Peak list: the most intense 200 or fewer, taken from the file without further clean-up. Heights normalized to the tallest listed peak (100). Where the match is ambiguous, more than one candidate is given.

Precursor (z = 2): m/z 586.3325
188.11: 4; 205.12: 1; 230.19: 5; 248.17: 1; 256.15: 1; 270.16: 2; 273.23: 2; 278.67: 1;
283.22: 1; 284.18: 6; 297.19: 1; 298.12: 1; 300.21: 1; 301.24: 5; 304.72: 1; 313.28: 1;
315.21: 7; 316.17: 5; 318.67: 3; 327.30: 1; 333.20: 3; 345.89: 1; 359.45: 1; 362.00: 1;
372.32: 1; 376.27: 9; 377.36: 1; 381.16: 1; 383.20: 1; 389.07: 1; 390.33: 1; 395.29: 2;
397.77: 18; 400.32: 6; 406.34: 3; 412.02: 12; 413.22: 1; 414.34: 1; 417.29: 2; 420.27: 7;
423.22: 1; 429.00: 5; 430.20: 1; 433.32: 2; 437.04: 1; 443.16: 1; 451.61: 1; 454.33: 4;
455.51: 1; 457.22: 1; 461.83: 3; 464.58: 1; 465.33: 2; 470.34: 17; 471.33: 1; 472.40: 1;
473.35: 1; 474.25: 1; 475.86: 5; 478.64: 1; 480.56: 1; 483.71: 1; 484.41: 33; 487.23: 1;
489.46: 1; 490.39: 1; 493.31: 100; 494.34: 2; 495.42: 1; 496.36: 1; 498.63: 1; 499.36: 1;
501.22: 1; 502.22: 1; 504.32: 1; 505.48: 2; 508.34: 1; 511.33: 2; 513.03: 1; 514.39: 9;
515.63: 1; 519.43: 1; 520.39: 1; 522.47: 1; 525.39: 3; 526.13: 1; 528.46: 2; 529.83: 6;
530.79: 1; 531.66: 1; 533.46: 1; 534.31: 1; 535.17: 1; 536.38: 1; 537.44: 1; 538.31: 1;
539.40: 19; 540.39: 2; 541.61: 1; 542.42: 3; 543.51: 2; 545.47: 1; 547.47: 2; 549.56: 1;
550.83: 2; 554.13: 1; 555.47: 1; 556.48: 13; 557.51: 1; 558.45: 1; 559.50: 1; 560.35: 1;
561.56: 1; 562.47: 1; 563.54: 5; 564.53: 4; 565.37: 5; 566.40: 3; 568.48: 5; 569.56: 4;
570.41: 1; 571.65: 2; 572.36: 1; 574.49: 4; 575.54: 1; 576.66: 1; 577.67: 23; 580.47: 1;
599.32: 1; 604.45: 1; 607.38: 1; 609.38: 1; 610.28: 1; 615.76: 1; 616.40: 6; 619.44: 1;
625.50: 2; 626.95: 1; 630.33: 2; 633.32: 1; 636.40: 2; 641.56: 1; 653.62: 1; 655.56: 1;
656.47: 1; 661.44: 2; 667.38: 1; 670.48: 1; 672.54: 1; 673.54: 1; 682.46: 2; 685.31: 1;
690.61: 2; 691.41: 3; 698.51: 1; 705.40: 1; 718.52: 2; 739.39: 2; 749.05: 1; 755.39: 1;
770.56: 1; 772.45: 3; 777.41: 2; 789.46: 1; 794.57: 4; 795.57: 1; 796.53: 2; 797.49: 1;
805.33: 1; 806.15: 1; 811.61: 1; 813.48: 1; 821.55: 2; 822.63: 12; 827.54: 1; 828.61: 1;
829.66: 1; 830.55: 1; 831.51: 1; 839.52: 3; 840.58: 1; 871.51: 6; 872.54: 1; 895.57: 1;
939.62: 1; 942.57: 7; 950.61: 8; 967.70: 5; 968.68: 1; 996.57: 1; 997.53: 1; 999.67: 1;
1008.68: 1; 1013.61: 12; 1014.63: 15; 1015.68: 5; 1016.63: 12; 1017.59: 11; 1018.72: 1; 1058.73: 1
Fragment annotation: y2 +QW (333.20); y4 +PW (616.40); y5 +R (772.45); y6 +V (871.51); b1 +(+229.16)-A (301.24); b2 +V (400.32); b3 +R (556.48); b5 +PW (839.52); b6 +Q (967.70); b6^2 (484.41); y2-H2O (315.21); b3-NH3 (539.40); b5-NH3 (822.63); b6-NH3 (950.61); parent-H2O^2 (577.67); b3-NH3+i (540.39); b3+i (557.51); b5+i (840.58); y6+i (872.54); b6+i (968.68)
Shortlist: {"(+229.16)-AVRPWQW": "95%"}
Elemental formula: C54[13C]4H83N14[15N]O11
Bonds covered: 5 of 6
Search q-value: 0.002
Source protein: Phosphoribosylformylglycinamidine synthase (PFAS, O15067)
Protein's organism: Homo sapiens
Cleavage: one end was not made by the enzyme
Residues the ladder does not order: P4-W5

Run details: Sample source (organism): Homo sapiens. Conditions of this sample: run type: fraction series; strain: Jurkat; material: cells; health: T-cell acute lymphoblastic leukemia cell line; time: 4 hours; tmt channels: vehicle (DMSO) x3, ALV1 1 µM, ALV2 1 µM; fraction: 17. enzyme=trypsin. MS2 spectra: CID, acquired on Orbitrap Fusion Lumos. The fragment scans are low resolution (about ±0.5 m/z).